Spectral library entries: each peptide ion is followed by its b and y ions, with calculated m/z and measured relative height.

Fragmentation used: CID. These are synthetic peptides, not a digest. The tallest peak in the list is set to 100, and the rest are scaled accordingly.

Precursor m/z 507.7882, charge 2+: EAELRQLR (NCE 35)
```
(175.119;12) (y1);
(201.087;2) (b2);
(286.685;1) (y4(2+));
(288.203;7) (y2);
(330.130;2) (b3);
(343.227;100) (y5(2+));
(364.190;2) (b6(2+));
(407.748;3) (y6(2+));
(416.262;16) (y3);
(420.732;1) (b7(2+));
(443.214;92) (b4);
(443.267;92) (y7(2+));
(572.363;1) (y4);
(599.315;4) (b5);
(685.447;1) (y5);
(727.373;3) (b6);
(814.489;1) (y6);
(840.457;18) (b7);
(885.526;1) (y7)
```

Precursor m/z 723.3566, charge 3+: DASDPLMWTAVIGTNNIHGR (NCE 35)
```
(232.140;1) (y2);
(274.103;2) (b3);
(298.667;1) (y5(2+));
(369.199;1) (y3);
(389.130;6) (b4);
(406.212;1) (y7(2+));
(434.723;1) (y8(2+));
(482.283;1) (y4);
(486.183;1) (b5);
(491.265;1) (y9(2+));
(540.799;2) (y10(2+));
(576.318;3) (y11(2+));
(596.326;1) (y5);
(599.267;2) (b6);
(626.841;4) (y12(2+));
(710.369;3) (y6);
(730.308;1) (b7);
(785.401;9) (y14(2+));
(841.943;3) (y15(2+));
(868.438;3) (y8);
(890.470;100) (y16(2+));
(916.387;1) (b8);
(947.983;37) (y17(2+));
(968.965;1) (b18(2+));
(981.522;2) (y9);
(991.499;88) (y18(2+));
(997.475;1) (b19(2+));
(1017.435;1) (b9);
(1080.591;1) (y10);
(1088.472;1) (b10);
(1151.628;1) (y11);
(1187.540;1) (b11);
(1300.624;1) (b12);
(1458.693;1) (b14)
```

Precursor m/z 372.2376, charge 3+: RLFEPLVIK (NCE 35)
```
(147.113;4) (y1);
(180.136;2) (y3(2+));
(209.134;3) (b3(2+));
(236.678;1) (y4(2+));
(260.197;13) (y2);
(270.192;21) (b2);
(273.655;36) (b4(2+));
(285.205;100) (y5(2+));
(322.182;19) (b5(2+));
(349.726;3) (y6(2+));
(359.265;35) (y3);
(378.724;4) (b6(2+));
(417.261;33) (b3);
(423.260;4) (y7(2+));
(428.258;9) (b7(2+));
(472.349;9) (y4);
(484.800;10) (b8(2+));
(546.303;45) (b4);
(569.402;53) (y5);
(643.356;6) (b5);
(698.445;1) (y6);
(756.440;1) (b6);
(855.509;1) (b7)
```

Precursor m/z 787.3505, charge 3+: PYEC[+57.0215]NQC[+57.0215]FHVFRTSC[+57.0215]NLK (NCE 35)
```
(260.197;1) (y2);
(261.123;5) (b2);
(267.639;1) (y4(2+));
(311.155;1) (y5(2+));
(374.240;2) (y3);
(390.166;7) (b3);
(439.729;2) (y7(2+));
(513.263;9) (y8(2+));
(534.270;2) (y4);
(550.197;5) (b4);
(562.798;11) (y9(2+));
(618.732;4) (b9(2+));
(621.302;4) (y5);
(631.327;12) (y10(2+));
(664.240;2) (b5);
(668.266;4) (b10(2+));
(722.350;7) (y6);
(792.298;1) (b6);
(819.851;2) (b12(2+));
(878.451;1) (y7);
(913.891;3) (b14(2+));
(952.329;2) (b7);
(993.906;1) (b15(2+));
(1025.520;4) (y8);
(1050.927;100) (b16(2+));
(1099.397;6) (b8);
(1124.588;5) (y9);
(1236.456;3) (b9);
(1261.647;1) (y10);
(1335.525;2) (b10);
(1408.715;1) (y11);
(1568.746;1) (y12)
```

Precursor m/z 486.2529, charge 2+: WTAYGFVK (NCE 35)
```
(147.113;3) (y1);
(246.181;15) (y2);
(288.134;32) (b2);
(359.171;4) (b3);
(393.213;5) (y7(2+));
(393.250;5) (y3);
(450.271;18) (y4);
(522.235;3) (b4);
(579.256;1) (b5);
(613.334;22) (y5);
(684.372;100) (y6);
(726.325;1) (b6);
(785.419;17) (y7);
(825.393;5) (b7)
```

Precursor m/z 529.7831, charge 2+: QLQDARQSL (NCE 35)
```
(219.134;16) (y2);
(242.150;18) (b2);
(252.150;1) (y4(2+));
(345.182;1) (y6(2+));
(347.193;14) (y3);
(356.690;1) (b6(2+));
(370.208;6) (b3);
(409.212;29) (y7(2+));
(420.720;5) (b7(2+));
(464.236;43) (b8(2+));
(465.754;5) (y8(2+));
(485.235;9) (b4);
(503.294;100) (y4);
(556.273;5) (b5);
(574.331;36) (y5);
(689.358;69) (y6);
(712.374;6) (b6);
(817.416;45) (y7);
(840.432;3) (b7);
(927.464;1) (b8);
(930.500;1) (y8)
```

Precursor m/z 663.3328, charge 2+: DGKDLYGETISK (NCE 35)
```
(234.145;8) (y2);
(301.151;7) (b3);
(317.674;1) (y6(2+));
(347.229;4) (y3);
(375.177;1) (b7(2+));
(399.206;3) (y7(2+));
(416.178;19) (b4);
(439.698;1) (b8(2+));
(448.277;16) (y4);
(490.222;1) (b9(2+));
(513.261;1) (y9(2+));
(529.262;24) (b5);
(577.309;34) (y10(2+));
(577.319;34) (y5);
(590.280;1) (b11(2+));
(605.819;100) (y11(2+));
(634.341;60) (y6);
(692.325;20) (b6);
(749.346;2) (b7);
(797.404;70) (y7);
(878.389;10) (b8);
(910.488;39) (y8);
(979.437;4) (b9);
(1025.515;64) (y9);
(1092.521;9) (b10);
(1153.610;1) (y10);
(1179.553;4) (b11)
```

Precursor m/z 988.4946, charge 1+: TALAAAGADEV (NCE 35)
```
(286.176;1) (b3);
(357.213;1) (b4);
(362.156;1) (y3);
(428.250;4) (b5);
(433.193;1) (y4);
(490.214;2) (y5);
(499.287;13) (b6);
(556.309;9) (b7);
(561.251;22) (y6);
(627.346;27) (b8);
(632.289;19) (y7);
(703.326;12) (y8);
(742.373;36) (b9);
(816.410;15) (y9);
(871.416;100) (b10);
(887.447;1) (y10)
```

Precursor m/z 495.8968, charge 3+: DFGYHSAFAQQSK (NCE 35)
```
(147.113;1) (y1);
(181.605;1) (y3(2+));
(234.145;1) (y2);
(245.635;1) (y4(2+));
(263.103;9) (b2);
(281.153;1) (y5(2+));
(310.627;1) (b5(2+));
(320.124;1) (b3);
(354.143;1) (b6(2+));
(354.687;4) (y6(2+));
(362.203;1) (y3);
(389.661;2) (b7(2+));
(390.206;2) (y7(2+));
(433.722;1) (y8(2+));
(463.196;2) (b8(2+));
(483.187;1) (b4);
(490.262;1) (y4);
(498.714;1) (b9(2+));
(502.251;1) (y9(2+));
(561.299;5) (y5);
(562.743;1) (b10(2+));
(583.783;2) (y10(2+));
(612.294;100) (y11(2+));
(620.246;1) (b5);
(626.773;1) (b11(2+));
(670.289;1) (b12(2+));
(685.828;1) (y12(2+));
(707.278;1) (b6);
(708.367;3) (y6);
(778.315;1) (b7);
(779.405;1) (y7);
(866.437;1) (y8);
(925.384;1) (b8);
(996.421;1) (b9);
(1003.496;1) (y9);
(1124.480;1) (b10)
```